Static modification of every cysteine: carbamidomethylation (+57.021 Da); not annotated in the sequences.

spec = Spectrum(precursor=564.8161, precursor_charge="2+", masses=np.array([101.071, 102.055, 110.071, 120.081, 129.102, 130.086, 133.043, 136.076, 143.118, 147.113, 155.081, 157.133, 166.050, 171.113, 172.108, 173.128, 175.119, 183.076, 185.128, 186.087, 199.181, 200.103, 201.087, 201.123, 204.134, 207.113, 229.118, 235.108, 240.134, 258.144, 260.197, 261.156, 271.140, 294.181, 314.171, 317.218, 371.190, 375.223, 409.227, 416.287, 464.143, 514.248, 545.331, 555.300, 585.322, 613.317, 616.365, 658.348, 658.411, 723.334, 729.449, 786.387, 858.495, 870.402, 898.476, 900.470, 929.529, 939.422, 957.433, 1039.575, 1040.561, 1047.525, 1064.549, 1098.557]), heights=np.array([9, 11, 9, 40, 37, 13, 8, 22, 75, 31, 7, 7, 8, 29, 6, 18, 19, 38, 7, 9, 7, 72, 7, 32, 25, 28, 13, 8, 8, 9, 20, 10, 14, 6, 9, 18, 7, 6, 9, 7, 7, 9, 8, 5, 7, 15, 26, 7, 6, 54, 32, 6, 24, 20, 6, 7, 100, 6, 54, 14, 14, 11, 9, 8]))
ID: AQAELAEVIGK 0.99
Modifications: none; Matched intensity: 43%; Protein: Geraniol 8-hydroxylase-like (LOC107764639, A0AC58SK03); Protein positions: 325-335; Observed mass: 1127.618 Da; Order not shown by the fragments: A1-Q2
Assigned peaks:
101.07,Q immonium
102.06,E immonium
129.10,y1-H2O
130.09,y1-NH3
147.11,y1
172.11,a2
183.08,b2-NH3
200.10,b2
204.13,y2
271.14,b3
314.17,internal AEL
317.22,y3
416.29,y4
545.33,y5
616.37,y6
729.45,y7
858.50,y8
929.53,y9
1039.58,y10-H2O
1040.56,y10-NH3

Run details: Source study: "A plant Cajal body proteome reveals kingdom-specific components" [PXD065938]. The biological material was derived from Nicotiana benthamiana. Recorded for this sample: material: leaf nuclear fractions and isolated Cajal bodies; extract: fluorescence-activated sorted nuclei and particles, crosslink reversed; method: label-free, Orbitrap Exploris 480, top20 HCD; pooled peak list. Proteins were proteolysed with trypsin. Fragment peaks have been charge-reduced to 1+ wherever their charge could be determined.